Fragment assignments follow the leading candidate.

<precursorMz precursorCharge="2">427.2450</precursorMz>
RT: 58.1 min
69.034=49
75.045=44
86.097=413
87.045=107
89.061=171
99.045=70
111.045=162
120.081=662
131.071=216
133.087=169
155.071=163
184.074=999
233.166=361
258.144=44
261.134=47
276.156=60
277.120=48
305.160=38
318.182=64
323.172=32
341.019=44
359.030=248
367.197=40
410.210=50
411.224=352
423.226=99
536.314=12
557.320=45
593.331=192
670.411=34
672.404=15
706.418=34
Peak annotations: 276.156 y2 | 423.226 y3 | 536.314 y4 | 593.331 y5 | 706.418 y6 | 318.182 b3 | 258.144 y2-H2O | 233.166 a2 | 86.097 immonium L/I | 120.081 immonium F
Proposed peptide: FIGIFEK
Certainty: high
Modified residues: none; Calculated mass: 852.4745 Da; Precursor mass error: +1.1 ppm; Matched intensity: 38%; Bonds covered: 5 of 6; Protein match: DnaJ protein, putative (PF3D7_1473200, Q8IKA6); Location: 326-332; Observed mass: 852.475 Da; Stretches of unproven order: E6-K7

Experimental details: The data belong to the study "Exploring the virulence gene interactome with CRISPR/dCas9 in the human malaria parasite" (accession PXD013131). Source species: Plasmodium falciparum 3D7. Experimental condition: strain: 3D7. The protease here was trypsin. These are HCD spectra acquired on Q Exactive HF-X.